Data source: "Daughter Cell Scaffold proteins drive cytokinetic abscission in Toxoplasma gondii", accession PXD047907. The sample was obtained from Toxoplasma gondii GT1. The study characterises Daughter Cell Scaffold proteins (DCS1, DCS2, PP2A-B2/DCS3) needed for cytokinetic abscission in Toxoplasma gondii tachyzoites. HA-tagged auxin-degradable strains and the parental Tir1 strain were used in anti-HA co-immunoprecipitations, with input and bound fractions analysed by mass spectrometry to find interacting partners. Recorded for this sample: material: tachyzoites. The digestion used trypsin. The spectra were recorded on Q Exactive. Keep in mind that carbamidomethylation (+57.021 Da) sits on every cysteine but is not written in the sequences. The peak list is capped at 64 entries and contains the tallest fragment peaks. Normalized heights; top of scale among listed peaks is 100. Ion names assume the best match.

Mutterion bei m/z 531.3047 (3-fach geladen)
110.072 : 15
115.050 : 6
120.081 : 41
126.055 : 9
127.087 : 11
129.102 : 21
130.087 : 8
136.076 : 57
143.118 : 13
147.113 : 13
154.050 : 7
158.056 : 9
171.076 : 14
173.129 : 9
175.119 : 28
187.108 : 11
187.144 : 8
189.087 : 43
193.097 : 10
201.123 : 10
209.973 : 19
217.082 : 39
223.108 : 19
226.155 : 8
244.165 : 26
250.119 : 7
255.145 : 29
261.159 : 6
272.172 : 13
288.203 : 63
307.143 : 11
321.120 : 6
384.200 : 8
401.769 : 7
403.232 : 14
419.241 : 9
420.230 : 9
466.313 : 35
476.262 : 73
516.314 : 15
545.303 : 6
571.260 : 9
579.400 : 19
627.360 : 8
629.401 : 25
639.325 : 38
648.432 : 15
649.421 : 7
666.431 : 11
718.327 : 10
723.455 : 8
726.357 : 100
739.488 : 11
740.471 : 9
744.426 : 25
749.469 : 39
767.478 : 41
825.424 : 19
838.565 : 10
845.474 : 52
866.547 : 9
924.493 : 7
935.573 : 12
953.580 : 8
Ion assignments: 175.119 (y1); 272.172 (y2); 419.241 (y3); 476.262 (y4); 639.325 (y5); 726.357 (y6); 825.424 (y7); 466.313 (b4); 579.400 (b5); 666.431 (b6); 767.478 (b7); 866.547 (b8); 953.580 (b9); 255.145 (y2-NH3); 749.469 (b7-H2O); 935.573 (b9-H2O); 739.488 (a7); 171.076 (int. ST-H2O); 173.129 (int. LS-CO); 187.108 (int. VS); 189.087 (int. ST); 201.123 (int. LS); 120.081 (immonium F); 136.076 (immonium Y)
Likeliest peptide: RPLVLSTVSYGFPR
Match confidence: firm
Mods: none
Elemental formula: C74H118N20O19
Error: +2.5 ppm
Matched intensity: 54%
Protein match: Putative GCN1 (TGGT1_231480, S7WJ42)
Order not fixed by the main ion series: R1-V4